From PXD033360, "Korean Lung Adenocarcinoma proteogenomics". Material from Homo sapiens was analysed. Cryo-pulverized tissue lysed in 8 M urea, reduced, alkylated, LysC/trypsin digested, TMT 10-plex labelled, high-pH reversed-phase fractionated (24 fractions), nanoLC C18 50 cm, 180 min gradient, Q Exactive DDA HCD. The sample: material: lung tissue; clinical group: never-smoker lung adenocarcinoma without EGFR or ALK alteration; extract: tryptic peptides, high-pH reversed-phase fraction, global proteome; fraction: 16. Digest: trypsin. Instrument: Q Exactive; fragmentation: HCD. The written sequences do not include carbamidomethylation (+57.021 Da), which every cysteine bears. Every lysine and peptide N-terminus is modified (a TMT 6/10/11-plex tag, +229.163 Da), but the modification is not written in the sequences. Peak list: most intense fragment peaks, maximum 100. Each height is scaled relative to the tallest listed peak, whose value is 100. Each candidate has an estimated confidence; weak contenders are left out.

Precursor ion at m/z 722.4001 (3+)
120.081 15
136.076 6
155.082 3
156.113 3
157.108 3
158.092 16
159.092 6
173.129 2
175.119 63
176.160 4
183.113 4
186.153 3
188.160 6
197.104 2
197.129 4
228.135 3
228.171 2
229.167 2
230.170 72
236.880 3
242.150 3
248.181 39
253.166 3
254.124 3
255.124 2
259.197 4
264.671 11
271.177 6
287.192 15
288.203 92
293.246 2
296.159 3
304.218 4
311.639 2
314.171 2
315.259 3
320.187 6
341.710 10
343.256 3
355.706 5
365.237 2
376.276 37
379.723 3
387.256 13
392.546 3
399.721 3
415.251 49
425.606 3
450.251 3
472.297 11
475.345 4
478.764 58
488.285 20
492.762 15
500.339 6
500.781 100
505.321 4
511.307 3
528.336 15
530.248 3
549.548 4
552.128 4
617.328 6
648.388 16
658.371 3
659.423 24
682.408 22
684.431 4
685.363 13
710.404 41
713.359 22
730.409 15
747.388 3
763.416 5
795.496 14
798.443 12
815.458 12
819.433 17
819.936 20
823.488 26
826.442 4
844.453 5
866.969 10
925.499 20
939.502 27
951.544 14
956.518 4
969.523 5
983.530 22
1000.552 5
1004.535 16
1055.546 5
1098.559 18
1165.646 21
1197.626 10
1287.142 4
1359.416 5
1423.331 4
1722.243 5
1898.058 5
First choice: GQLE[Dehydrated]ALQVDGGRLEAELR [90%]
Modifications: dehydration on E4; Elemental formula: C90[13C]4H158N27[15N]O30; Calculated monoisotopic mass: 2164.1803 Da; Matched intensity: 60%; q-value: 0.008; Protein: Keratin, type II cytoskeletal 7 (KRT7, P08729); Residues: 150-167
Ion assignments: [(175.119, "y1 +R"), (288.203, "y2 +L"), (488.285, "y4 +AE"), (617.328, "y5 +E"), (730.409, "y6 +L"), (1000.552, "y9 +GGR"), (500.781, "y9++"), (819.433, "y15++"), (287.192, "b1 +G"), (415.251, "b2 +Q"), (528.336, "b3 +L"), (710.404, "b5 +E[Dehydrated]A"), (823.488, "b6 +L"), (951.544, "b7 +Q"), (1165.646, "b9 +VD"), (939.502, "b16++"), (157.108, "y1-H2O"), (158.092, "y1-NH3"), (271.177, "y2-NH3"), (983.530, "y9-NH3"), (1098.559, "y10-NH3"), (1197.626, "y11-NH3"), (866.969, "y16-H2O++"), (511.307, "b3-NH3"), (259.197, "a1"), (387.256, "a2"), (500.339, "a3"), (682.408, "a5"), (795.496, "a6"), (228.135, "QV internal"), (242.150, "QL internal"), (296.159, "LE[Dehydrated]A internal"), (314.171, "LEA internal"), (230.170, "cleaved tag"), (819.936, "y15++ isotope")]